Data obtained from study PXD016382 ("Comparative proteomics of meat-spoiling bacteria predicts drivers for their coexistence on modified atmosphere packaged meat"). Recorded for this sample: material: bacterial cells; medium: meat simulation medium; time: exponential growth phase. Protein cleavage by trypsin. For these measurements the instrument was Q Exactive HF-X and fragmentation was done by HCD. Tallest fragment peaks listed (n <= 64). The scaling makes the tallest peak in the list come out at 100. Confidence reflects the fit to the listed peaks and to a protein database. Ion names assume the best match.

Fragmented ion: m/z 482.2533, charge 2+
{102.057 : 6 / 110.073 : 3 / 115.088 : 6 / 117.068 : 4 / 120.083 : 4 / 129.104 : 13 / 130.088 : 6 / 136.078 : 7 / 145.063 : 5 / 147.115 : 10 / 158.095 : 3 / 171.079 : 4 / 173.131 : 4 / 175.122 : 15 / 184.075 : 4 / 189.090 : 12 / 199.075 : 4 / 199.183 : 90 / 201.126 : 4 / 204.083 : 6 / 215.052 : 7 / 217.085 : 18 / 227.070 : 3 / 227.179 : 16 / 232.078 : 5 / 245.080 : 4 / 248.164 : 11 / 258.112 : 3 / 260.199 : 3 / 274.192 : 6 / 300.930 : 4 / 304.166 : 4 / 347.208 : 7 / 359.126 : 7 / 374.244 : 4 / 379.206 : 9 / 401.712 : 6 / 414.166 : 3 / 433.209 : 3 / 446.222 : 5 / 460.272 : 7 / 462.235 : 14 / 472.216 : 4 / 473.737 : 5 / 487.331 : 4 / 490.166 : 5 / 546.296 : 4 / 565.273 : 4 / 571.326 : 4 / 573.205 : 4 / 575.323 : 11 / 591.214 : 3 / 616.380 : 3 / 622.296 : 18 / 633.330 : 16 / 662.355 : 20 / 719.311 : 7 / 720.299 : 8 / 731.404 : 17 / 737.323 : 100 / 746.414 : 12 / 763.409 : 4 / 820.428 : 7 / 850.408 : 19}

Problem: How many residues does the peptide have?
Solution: 9 residues.

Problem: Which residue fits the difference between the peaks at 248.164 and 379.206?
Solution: Here the gap is 131.042, a match for methionine (M) with its residue mass of 131.040.

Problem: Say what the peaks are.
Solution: y1 = 147.12, y2 = 248.16, y3 = 379.21, y5 = 565.27, y6 = 622.30, y7 = 737.32, y8 = 850.41, b2 = 227.18, y1-H2O = 129.10, y1-NH3 = 130.09, y7-H2O = 719.31, y7-NH3 = 720.30, a2 = 199.18, precursor-NH3++ = 473.74, internal N(deam)GGE = 359.13, E immonium = 102.06

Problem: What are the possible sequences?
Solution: LLN(deam)GGEMTK (prob. 99%)

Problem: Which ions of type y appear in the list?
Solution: y1, y2, y3, y5, y6, y7 and y8.

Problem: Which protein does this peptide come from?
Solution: Diaminopimelate epimerase (dapF, A0A1D2LWM3, Brochothrix thermosphacta), residues 240 to 248.

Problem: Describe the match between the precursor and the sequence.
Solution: Theoretical m/z = 482.2444, thus error = +18.4 ppm.